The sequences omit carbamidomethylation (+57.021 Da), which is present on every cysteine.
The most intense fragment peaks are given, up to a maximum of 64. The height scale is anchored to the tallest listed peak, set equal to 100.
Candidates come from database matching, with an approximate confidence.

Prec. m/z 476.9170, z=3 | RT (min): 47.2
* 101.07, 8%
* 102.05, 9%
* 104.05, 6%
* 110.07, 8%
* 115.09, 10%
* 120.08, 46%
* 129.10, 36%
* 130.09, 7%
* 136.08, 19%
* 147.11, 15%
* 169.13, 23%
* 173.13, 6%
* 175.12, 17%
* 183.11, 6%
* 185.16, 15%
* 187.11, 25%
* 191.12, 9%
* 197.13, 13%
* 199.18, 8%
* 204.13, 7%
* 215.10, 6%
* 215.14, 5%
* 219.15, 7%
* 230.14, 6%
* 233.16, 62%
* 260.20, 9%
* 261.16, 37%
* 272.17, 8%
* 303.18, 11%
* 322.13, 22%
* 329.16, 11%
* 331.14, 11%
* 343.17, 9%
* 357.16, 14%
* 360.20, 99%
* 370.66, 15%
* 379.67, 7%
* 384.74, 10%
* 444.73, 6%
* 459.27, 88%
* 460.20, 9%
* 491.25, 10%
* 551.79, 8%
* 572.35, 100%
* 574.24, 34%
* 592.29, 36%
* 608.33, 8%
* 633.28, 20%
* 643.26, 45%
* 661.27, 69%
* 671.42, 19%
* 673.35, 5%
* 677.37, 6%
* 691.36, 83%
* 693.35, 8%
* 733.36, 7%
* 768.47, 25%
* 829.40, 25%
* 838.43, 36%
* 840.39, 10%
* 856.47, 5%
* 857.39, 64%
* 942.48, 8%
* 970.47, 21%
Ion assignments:
- 175.12: y1
- 303.18: y3
- 360.20: y4
- 459.27: y5
- 230.14: y5(2+)
- 572.35: y6
- 671.42: y7
- 768.47: y8
- 384.74: y8(2+)
- 329.16: b3
- 460.20: b4
- 574.24: b5
- 661.27: b6
- 331.14: b6(2+)
- 379.67: b7(2+)
- 857.39: b8
- 970.47: b9
- 592.29: b12(2+)
- 343.17: y4-NH3
- 643.26: b6-H2O
- 322.13: b6-H2O(2+)
- 370.66: b7-H2O(2+)
- 633.28: a6
- 829.40: a8
- 942.48: a9
- 169.13: internal PV-CO
- 197.13: internal PV
- 104.05: imm M
Peptide call: RGDMNSPVLVGGAR 99%
Modifications: none; Molecular formula: C58H101N21O19S; Backbone bonds with an ion: 11 of 13

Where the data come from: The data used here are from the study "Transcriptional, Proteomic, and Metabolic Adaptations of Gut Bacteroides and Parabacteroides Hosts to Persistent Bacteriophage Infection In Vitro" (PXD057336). For digestion, trypsin was used. Spectra were recorded on Orbitrap Exploris 480 using HCD fragmentation.